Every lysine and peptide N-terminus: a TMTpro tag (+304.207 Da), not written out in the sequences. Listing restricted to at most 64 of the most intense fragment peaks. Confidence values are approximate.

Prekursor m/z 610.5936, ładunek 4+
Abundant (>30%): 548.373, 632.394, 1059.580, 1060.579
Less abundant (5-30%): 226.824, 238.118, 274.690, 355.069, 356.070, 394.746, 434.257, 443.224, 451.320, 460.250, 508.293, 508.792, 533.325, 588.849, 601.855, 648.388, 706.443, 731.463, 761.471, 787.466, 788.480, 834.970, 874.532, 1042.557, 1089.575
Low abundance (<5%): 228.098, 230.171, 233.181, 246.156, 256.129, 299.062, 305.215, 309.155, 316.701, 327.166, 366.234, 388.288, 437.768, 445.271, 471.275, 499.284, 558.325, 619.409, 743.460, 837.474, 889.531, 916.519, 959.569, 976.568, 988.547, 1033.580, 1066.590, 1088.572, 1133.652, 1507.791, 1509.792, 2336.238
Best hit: EVVVGTSGVASSSTPASAPK
Certainty: 65%
Alternative assignments: EVVVGTSGVSSSATPASAPK (20%)
Precursor neutral mass: 2438.345 Da
Peaks accounted for under the best match: y2 = 548.373, b3 = 632.394, y2++ = 274.690, b4 = 731.463, b2 = 533.325, y1 = 451.320, b1 = 434.257, b5 = 788.480, y6 = 874.532, y4 = 706.443, int. PAS-H2O = 238.118, y3 = 619.409, b8 = 1033.580, int. PAS = 256.129, y6++ = 437.768, int. PASA = 327.166, intact tag = 305.215, b6 = 889.531, b7 = 976.568

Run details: Enzyme used for proteolysis: trypsin. For these measurements the instrument was Orbitrap Fusion Lumos.